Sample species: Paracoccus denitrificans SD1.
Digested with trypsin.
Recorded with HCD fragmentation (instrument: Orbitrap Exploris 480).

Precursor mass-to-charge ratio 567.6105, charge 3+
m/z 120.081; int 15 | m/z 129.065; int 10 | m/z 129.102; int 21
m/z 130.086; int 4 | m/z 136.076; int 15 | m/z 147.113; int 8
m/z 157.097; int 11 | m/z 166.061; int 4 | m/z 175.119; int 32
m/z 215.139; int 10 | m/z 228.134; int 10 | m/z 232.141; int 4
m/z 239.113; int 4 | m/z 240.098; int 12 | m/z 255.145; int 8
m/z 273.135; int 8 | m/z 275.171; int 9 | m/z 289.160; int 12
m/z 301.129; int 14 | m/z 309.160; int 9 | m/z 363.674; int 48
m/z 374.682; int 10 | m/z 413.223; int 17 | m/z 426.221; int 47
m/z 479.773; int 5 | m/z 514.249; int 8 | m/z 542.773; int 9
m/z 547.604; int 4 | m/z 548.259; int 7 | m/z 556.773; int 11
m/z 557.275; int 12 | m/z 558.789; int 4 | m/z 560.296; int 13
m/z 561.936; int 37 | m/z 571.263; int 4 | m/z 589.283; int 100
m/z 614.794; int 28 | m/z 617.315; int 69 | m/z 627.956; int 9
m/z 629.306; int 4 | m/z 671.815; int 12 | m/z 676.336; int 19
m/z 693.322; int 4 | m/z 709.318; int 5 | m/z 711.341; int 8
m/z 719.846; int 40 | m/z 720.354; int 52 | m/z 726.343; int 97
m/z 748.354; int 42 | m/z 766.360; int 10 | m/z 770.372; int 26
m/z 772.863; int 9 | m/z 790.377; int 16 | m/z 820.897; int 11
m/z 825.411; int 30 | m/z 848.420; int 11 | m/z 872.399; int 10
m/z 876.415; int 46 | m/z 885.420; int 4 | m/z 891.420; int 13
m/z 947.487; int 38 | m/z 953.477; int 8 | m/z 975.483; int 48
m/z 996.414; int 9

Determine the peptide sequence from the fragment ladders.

Neutral precursor mass: 1699.810 Da, from m/z 567.6105 at charge 3+.

y ladder (C-terminus first), start = water + proton (19.018):
y1 175.119: +156.101 = R
y2 289.160: +114.041 = N
y3 426.221: +137.061 = H
y4 589.283: +163.062 = Y
y5 726.343: +137.060 = H
y6 825.411: +99.068 = V
y7 953.477: +128.066 = Q
From the last y ion to the intact peptide (MH+): 747.34 = a gap that this step does not resolve

Take a proton (1.007) as the start and read the b series from the N-terminus:
b? 413.223: +412.216 = a gap that this step does not resolve
b? 560.296: +147.073 = F
b? 617.315: +57.019 = G
b? 748.354: +131.039 = M
b? 876.415: +128.061 = Q
b? 975.483: +99.068 = V

These steps get as far as [412.216]FGMQVHYHNR, leaving the gaps open.

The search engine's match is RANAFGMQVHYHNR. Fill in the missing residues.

412.216 = RANA (calculated 412.218)
Peptide mass: 1699.811 Da (calculated).

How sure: 99%
Marked peaks: 120.081 (immonium F) | 136.076 (immonium Y) | 175.119 (y1) | 228.134 (QV internal) | 273.135 (HY-CO internal) | 289.160 (y2) | 301.129 (HY internal) | 309.160 (b6^2) | 363.674 (y5^2) | 374.682 (b7^2) | 413.223 (b4) | 426.221 (y3) | 548.259 (b10-NH3^2) | 556.773 (b10^2) | 557.275 (b10^2 iso1) | 560.296 (b5) | 561.936 (p-NH3^3) | 571.263 (y9^2) | 589.283 (y4) | 617.315 (b6) | 629.306 (b11-H2O^2) | 671.815 (y11-NH3^2) | 709.318 (y5-NH3) | 726.343 (y5) | 748.354 (b7) | 772.863 (y13^2) | 825.411 (y6) | 848.420 (a8) | 876.415 (b8) | 947.487 (a9) | 953.477 (y7) | 975.483 (b9)